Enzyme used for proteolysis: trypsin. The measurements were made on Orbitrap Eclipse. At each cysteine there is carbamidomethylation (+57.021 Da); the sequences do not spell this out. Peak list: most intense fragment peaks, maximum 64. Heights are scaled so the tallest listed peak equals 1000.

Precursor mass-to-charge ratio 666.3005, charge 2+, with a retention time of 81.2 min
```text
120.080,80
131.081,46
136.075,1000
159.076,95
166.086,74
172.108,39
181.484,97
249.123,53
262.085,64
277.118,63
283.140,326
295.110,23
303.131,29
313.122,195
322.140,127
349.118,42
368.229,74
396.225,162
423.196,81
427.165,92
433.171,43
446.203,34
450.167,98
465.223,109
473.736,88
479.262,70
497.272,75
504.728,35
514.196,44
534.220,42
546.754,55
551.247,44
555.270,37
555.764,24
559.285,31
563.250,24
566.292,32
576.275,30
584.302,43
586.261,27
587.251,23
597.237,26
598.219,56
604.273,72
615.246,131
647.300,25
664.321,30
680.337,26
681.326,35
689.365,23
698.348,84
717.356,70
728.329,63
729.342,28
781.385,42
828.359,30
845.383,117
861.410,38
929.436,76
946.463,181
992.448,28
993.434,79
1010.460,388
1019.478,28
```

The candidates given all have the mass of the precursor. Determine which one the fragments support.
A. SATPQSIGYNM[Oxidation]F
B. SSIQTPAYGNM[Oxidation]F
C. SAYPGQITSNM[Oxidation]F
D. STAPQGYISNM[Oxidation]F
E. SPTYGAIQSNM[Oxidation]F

C fits best. b and y ions matched to peaks: 5 for A, 4 for B, 12 for C, 5 for D and 5 for E.

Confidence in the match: very high
Interpreted peaks:
136.075 imm Y
1010.460 y9
283.140 internal-PGQ
313.122 y2
946.463 y9-CH4SO
396.225 internal-PGQI
615.246 y5
322.140 b3
450.167 internal-TSNM[Oxidation]
159.076 b2
427.165 y3
120.080 imm F
993.434 y9-NH3
497.272 internal-PGQIT
166.086 y1
604.273 b6
717.356 b7
262.085 internal-NM[Oxidation]
728.329 y6
598.219 y5-NH3
249.123 y2-CH4SO
131.081 a2
551.247 y5-CH4SO
514.196 y4
584.302 internal-PGQITS
349.118 internal-SNM[Oxidation]
446.203 internal-YPGQ
576.275 a6
303.131 internal-TSN
1019.478 b10
992.448 y9-H2O
586.261 b6-H2O
597.237 y5-H2O
689.365 a7
295.110 y2-H2O
587.251 b6-NH3